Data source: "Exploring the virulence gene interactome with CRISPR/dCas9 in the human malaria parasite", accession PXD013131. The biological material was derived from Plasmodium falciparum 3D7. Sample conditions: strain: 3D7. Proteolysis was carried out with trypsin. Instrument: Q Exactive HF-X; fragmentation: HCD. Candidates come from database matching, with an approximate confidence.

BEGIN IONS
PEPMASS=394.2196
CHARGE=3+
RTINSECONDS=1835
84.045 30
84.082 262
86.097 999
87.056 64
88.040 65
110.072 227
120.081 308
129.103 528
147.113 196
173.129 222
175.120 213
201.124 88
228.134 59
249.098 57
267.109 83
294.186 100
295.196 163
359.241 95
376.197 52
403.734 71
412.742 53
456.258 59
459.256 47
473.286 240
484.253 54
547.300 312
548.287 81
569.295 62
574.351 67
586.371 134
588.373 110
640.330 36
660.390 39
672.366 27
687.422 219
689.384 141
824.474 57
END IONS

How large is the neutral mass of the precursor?
1179.637 Da [(m/z − 1.00728) × 3].

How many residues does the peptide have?
10 residues.

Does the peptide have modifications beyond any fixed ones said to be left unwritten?
Nope.

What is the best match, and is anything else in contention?
1. LNEHTINALR: 0.99

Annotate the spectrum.
84.05 → imm(E-H2O)
86.10 → imm(L/I)
87.06 → imm(N)
110.07 → imm(H)
175.12 → y1
228.13 → b2
249.10 → internal-EH-H2O
267.11 → internal-EH
359.24 → y3
403.73 → y7-H2O²⁺
412.74 → y7²⁺
456.26 → y4-NH3
473.29 → y4
586.37 → y5
687.42 → y6
824.47 → y7